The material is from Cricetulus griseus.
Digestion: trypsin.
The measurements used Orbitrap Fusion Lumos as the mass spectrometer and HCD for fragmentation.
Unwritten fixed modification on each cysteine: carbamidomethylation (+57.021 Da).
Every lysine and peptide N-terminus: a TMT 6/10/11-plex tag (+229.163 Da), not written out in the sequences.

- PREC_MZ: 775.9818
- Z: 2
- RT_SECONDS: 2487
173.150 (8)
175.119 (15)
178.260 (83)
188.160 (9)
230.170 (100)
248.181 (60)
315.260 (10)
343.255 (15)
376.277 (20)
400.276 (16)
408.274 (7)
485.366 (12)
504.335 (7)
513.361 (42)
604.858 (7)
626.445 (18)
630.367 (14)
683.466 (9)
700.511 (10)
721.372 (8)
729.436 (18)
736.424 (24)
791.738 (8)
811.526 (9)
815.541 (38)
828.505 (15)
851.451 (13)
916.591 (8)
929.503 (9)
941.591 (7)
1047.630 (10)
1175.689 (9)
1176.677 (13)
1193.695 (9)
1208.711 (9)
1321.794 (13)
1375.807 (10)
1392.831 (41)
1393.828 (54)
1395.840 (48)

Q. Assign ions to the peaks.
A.
- 376.277: y1 +K
- 504.335: y2 +Q
- 736.424: y4 +TM
- 851.451: y5 +D
- 1208.711: y6 +K
- 604.858: y6 2+
- 343.255: b1 +L
- 700.511: b2 +K
- 815.541: b3 +D
- 916.591: b4 +T
- 1047.630: b5 +M
- 1175.689: b6 +Q
- 315.260: a1
- 230.170: tag ion

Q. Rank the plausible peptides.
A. LKDTMQK
Probability: 0.99

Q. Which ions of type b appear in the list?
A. b1, b2, b3, b4, b5 and b6.

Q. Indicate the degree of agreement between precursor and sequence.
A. The error is +1.3 ppm relative to the theoretical m/z of 775.9808.

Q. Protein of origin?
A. Xanthine dehydrogenase/oxidase (H671_7g18408, A0A061I0X3), residues 306 to 312 (not unique: other genes encoding it, 1).

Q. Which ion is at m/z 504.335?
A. m/z 504.335 corresponds to y2, i.e. the last 2 residues (QK), charge 1+.